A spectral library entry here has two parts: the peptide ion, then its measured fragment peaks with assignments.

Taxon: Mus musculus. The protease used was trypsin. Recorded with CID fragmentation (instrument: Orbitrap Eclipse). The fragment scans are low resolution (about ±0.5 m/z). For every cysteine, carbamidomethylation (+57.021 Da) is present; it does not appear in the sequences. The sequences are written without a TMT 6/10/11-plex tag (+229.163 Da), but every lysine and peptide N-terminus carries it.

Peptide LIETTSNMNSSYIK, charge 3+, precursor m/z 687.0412
343.3	6	b1
376.3	74	y1
377.3	11	y1 13C
473.3	8	?
489.4	92	y2
490.4	18	y2 13C
530.3	6	?
533.4	8	?
560.5	26	b8 2+
572.2	8	?
585.5	7	b3
586.3	6	?
599.9	7	?
604.4	7	?
614.0	7	?
617.4	7	b9 2+
618.3	12	?
629.5	8	?
635.2	9	?
643.4	9	?
651.4	10	?
652.3	32	y3
653.5	14	y3 13C
655.6	7	?
656.2	6	?
657.2	7	?
659.5	8	?
661.0	62	b10 2+
662.4	8	?
665.1	7	?
665.9	16	?
666.7	23	?
667.7	11	?
669.3	30	?
671.4	11	?
672.5	6	?
675.4	64	?
678.5	26	y10-H2O 2+
695.6	11	b11-H2O 2+
704.4	9	b11 2+
728.8	8	?
739.4	14	y4
768.2	17	?
768.9	13	?
776.7	41	?
777.5	100	?
785.6	15	?
786.4	19	b12 2+
787.5	9	?
833.9	9	?
834.6	10	?
842.3	40	b13 2+
843.0	40	?
844.5	6	?
885.6	10	?
940.5	6	y6
943.4	8	?
952.8	13	?
988.6	7	b7
1030.6	7	?
1119.6	7	b8
1217.7	8	?
1218.8	10	?
1219.9	8	?
Confidence: 0.99